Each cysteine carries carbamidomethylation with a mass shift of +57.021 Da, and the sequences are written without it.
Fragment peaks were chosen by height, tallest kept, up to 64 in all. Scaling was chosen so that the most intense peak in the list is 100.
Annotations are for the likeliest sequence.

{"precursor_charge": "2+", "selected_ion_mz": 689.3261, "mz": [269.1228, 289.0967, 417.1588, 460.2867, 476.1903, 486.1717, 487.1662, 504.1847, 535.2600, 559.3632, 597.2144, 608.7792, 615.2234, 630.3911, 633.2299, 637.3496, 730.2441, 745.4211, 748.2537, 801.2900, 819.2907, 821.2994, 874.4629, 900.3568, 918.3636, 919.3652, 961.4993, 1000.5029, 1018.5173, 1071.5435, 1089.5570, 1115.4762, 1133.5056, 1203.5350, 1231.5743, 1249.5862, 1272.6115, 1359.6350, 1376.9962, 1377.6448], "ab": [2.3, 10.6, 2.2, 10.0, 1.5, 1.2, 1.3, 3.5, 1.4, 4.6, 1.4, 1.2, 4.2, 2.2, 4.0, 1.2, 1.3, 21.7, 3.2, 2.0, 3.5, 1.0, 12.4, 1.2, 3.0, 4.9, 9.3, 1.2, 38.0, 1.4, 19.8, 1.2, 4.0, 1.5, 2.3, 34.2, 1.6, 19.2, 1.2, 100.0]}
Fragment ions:
460.29 y3 +K(hib)AR
559.36 y4 +V
630.39 y5 +A
745.42 y6 +D
874.46 y7 +E
961.50 y8 +S
1018.52 y9 +G
1089.56 y10 +A
1249.59 y11 +C
289.10 b3 +GAC
417.16 b5 +AG
504.18 b6 +S
633.23 b7 +E
748.25 b8 +D
819.29 b9 +A
918.36 b10 +V
1203.54 b12 +K(hib)A
1000.50 y9-H2O
1071.54 y10-H2O
1231.57 y11-H2O
486.17 b6-H2O
615.22 b7-H2O
730.24 b8-H2O
801.29 b9-H2O
900.36 b10-H2O
1115.48 b11-NH3
476.19 a6
1377.64 precursor
Proposed peptide: GACAGSEDAVK(hib)AR [90%]
Molecular formula: C54H92N18O22S; Mass error: +1.6 ppm; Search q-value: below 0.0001; Species: Mus musculus; Measured neutral mass: 1376.638 Da

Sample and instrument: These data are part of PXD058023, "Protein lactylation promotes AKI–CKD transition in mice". The biological material was derived from Mus musculus. Experimental condition: material: kidney. Enzyme: trypsin. Measurements were performed with timsTOF Pro as the instrument. Charge deconvolution was applied to those fragments whose charge was readable.